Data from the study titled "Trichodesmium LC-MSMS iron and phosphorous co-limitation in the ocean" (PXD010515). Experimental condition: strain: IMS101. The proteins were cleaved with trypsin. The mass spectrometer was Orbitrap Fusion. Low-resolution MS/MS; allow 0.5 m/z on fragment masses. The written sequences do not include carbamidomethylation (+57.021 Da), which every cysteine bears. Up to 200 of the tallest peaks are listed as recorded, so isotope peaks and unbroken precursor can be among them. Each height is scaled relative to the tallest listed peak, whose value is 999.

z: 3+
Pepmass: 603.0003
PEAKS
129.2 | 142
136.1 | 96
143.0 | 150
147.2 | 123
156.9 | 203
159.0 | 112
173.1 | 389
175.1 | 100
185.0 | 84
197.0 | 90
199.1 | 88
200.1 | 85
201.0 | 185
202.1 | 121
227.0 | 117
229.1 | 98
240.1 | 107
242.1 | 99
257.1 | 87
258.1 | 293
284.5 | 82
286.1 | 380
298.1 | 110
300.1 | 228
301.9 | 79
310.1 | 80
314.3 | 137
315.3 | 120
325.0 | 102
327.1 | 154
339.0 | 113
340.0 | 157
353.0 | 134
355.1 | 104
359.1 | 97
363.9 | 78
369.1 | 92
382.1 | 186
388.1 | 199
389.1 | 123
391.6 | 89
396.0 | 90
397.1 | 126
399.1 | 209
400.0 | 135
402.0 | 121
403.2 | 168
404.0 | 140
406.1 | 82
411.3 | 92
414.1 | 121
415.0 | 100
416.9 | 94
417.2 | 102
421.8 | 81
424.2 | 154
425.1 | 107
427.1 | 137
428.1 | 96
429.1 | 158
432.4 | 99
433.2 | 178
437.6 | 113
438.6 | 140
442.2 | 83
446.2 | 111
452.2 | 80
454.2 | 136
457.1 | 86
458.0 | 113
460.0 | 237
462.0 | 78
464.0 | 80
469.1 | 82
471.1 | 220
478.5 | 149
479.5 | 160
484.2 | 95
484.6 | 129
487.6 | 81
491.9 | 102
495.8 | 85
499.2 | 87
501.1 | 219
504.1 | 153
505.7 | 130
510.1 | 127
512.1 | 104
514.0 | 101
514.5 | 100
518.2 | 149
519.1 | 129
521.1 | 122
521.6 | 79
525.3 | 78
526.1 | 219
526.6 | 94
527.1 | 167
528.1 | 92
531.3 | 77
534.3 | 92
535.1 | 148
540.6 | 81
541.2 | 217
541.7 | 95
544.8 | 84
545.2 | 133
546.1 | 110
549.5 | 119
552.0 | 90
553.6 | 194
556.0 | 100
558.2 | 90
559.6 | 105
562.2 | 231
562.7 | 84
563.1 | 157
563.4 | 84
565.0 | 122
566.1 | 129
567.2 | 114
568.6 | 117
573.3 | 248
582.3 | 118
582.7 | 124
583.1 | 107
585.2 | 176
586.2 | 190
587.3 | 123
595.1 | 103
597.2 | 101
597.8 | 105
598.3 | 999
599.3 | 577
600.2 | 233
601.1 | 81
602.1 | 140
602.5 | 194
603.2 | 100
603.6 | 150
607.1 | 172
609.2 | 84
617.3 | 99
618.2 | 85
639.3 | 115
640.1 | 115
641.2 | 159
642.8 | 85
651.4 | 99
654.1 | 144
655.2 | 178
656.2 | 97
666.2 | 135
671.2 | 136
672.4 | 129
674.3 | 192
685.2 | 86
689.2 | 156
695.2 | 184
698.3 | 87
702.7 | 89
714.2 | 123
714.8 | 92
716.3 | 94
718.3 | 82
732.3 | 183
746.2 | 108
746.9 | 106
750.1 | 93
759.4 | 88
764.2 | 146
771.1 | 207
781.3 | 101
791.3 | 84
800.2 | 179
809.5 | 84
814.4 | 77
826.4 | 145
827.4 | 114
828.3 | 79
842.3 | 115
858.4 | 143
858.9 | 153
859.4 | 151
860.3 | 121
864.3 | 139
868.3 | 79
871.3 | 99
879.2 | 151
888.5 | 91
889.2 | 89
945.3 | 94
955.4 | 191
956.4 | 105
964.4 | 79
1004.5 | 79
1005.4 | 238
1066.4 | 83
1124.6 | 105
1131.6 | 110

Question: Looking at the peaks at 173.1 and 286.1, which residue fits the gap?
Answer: The match is leucine or isoleucine (L/I): gap 113.0, residue mass 113.1.

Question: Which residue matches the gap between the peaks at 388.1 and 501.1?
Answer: The separation is 113.0, consistent with leucine or isoleucine (L/I) at residue mass 113.1.

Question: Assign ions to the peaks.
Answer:
388.1 → y(3)
501.1 → y(4)
598.3 → y(5)
826.4 → y(7)
955.4 → y(8)
173.1 → b(2)
286.1 → b(3)
442.2 → b(5)
781.3 → b(8)
956.4 → y(8) M+1

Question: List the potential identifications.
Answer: GDLGVELPAEEVPLLQK
Match confidence: very high

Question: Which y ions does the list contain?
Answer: y3, y4, y5, y7 and y8.

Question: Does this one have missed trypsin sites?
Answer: Count: 0.

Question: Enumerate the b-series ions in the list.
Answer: b2, b3, b5 and b8.

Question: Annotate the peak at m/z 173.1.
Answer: The ion b(2) gives the peak at m/z 173.1; it corresponds to the first 2 residues (GD), charge 1+.